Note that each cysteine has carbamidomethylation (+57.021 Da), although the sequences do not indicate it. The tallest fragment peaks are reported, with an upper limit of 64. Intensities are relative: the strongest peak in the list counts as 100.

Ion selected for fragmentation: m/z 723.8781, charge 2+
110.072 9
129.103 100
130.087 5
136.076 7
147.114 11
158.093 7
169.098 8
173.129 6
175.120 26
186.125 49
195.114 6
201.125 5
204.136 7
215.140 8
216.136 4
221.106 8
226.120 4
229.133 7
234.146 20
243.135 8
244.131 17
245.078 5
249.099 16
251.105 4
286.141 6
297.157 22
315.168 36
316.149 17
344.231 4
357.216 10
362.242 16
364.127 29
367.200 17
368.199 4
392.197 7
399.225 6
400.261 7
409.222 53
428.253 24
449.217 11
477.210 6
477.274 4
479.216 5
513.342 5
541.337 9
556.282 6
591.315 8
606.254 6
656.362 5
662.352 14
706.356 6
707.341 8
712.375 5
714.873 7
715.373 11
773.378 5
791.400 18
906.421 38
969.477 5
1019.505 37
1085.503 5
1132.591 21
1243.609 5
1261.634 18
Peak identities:
147.114 → y1 +K
234.146 → y2 +S
362.242 → y3 +K
477.274 → y4 +D
591.315 → y5 +N
662.352 → y6 +A
791.400 → y7 +E
906.421 → y8 +D
1019.505 → y9 +L
1132.591 → y10 +L
1261.634 → y11 +E
186.125 → b2 +GK
315.168 → b3 +E
428.253 → b4 +L
541.337 → b5 +L
656.362 → b6 +D
129.103 → y1-H2O
130.087 → y1-NH3
216.136 → y2-H2O
344.231 → y3-H2O
773.378 → y7-H2O
169.098 → b2-NH3
297.157 → b3-H2O
400.261 → a4
513.342 → a5
714.873 → precursor-H2O 2+
715.373 → precursor-NH3 2+
215.140 → int(EL-CO)
243.135 → int(EL)
244.131 → int(DK)
245.078 → int(DE)
Proposed sequence: GKELLDEANDKSK (99%)
Precursor error: +3.8 ppm; Explained intensity: 62%; Bonds covered: 11 of 12; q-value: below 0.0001; Protein: Mitochondrial outer membrane protein OM14 C-terminal domain-containing protein (CAALFM_C101490WA, Q5A8Z9); Precursor neutral mass: 1445.742 Da; Order not shown by the fragments: G1-K2

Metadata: Organism of origin: Candida albicans. The sample: material: isolated mitochondria; extract: FASP trypsin digest. Digestion: trypsin. Note that the data were acquired on LTQ Orbitrap Elite with HCD fragmentation.